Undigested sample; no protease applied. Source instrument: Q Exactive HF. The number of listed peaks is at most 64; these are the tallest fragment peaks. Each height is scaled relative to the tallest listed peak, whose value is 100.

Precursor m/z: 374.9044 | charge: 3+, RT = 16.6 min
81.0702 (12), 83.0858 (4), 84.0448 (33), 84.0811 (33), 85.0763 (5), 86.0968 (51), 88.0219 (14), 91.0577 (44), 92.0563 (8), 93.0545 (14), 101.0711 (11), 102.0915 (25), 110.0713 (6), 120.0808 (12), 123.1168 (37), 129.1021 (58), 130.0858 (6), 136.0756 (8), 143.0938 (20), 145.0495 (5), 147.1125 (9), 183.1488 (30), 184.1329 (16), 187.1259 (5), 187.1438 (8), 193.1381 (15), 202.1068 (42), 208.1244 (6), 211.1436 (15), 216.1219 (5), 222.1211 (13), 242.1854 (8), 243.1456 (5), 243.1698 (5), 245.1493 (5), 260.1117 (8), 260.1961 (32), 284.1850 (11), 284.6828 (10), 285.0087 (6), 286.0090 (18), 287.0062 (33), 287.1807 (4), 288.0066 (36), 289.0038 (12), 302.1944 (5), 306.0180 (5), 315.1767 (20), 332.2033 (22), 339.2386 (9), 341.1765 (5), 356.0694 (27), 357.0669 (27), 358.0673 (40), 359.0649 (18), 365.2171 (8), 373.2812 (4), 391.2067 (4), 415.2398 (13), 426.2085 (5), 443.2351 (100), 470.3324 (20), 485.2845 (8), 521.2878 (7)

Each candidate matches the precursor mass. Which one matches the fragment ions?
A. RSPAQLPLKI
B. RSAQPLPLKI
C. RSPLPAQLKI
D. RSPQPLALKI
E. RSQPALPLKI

It is B, RSAQPLPLKI. b and y ions matched to peaks: 4 for A, 7 for B, 3 for C, 3 for D and 4 for E.

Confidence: very high
Annotation: 260.1961 = y2 | 373.2812 = y3 | 187.1438 = y3++ | 470.3324 = y4 | 315.1767 = b3 | 443.2351 = b4 | 222.1211 = b4++ | 242.1854 = y2-H2O | 243.1698 = y2-NH3 | 426.2085 = b4-NH3 | 287.1807 = a3 | 415.2398 = a4 | 339.2386 = PLK internal | 84.0448 = Q-NH3 immonium | 84.0811 = K-NH3 immonium | 86.0968 = L/I immonium | 101.0711 = Q immonium